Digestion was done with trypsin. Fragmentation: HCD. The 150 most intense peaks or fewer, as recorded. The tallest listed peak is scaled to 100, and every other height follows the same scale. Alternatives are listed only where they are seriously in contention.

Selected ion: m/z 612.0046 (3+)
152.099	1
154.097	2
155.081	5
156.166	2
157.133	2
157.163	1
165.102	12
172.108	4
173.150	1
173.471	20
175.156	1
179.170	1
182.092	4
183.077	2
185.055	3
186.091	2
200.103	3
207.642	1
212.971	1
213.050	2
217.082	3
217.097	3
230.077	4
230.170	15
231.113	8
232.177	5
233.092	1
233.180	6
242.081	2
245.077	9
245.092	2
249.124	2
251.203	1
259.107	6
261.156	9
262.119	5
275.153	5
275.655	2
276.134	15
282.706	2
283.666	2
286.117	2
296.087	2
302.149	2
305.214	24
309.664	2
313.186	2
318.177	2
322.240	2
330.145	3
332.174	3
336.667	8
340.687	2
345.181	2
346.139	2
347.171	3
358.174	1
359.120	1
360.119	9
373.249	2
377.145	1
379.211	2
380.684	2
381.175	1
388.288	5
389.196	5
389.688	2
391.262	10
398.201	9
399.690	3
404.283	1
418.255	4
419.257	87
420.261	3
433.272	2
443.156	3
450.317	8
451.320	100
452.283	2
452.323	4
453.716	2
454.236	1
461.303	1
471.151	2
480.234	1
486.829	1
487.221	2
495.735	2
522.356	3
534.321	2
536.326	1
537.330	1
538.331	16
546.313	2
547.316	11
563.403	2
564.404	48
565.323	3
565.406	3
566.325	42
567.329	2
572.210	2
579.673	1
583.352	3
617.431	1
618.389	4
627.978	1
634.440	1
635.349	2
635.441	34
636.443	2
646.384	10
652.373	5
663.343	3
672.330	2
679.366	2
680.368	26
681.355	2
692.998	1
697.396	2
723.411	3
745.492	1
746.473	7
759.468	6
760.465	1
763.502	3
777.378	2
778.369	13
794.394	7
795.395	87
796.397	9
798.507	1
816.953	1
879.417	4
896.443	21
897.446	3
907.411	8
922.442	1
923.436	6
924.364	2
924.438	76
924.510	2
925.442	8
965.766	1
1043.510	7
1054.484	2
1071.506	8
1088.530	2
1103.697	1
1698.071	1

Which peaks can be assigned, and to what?
int(QA-CO) = 172.11; int(QA) = 200.10; int(DE-CO) = 217.08; int(ND) = 230.08; int(DE) = 245.08; int(FN) = 262.12; int(FQ) = 276.13; y2 2+ = 282.71; tag ion = 305.21; int(QAI) = 313.19; int(FQA) = 347.17; int(NDE) = 359.12; int(FND) = 377.15; a1 = 391.26; b1 = 419.26; b1 isotope = 420.26; y1 = 451.32; y1 isotope = 452.32; a2 = 538.33; y2 = 564.40; y2 isotope = 565.41; b2 = 566.33; b2 isotope = 567.33; y3-H2O = 617.43; y3 = 635.44; y3 isotope = 636.44; a3 = 652.37; b3-NH3 = 663.34; b3 = 680.37; y4-H2O = 745.49; y4-NH3 = 746.47; y4 = 763.50; b4-H2O = 777.38; b4-NH3 = 778.37; b4 = 795.40; b4 isotope = 796.40; a5 = 896.44; a5 isotope = 897.45; b5-NH3 = 907.41; b5 = 924.44; b5 isotope = 925.44; a6 = 1043.51; b6-NH3 = 1054.48; b6 = 1071.51

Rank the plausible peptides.
[+304.2054]-NFNDEFQAIK[+304.2054] (99%)

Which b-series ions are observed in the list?
b1, b2, b3, b4, b5 and b6.

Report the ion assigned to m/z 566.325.
The signal at m/z 566.325 is annotated b2: the first 2 residues (NF), charge 1+.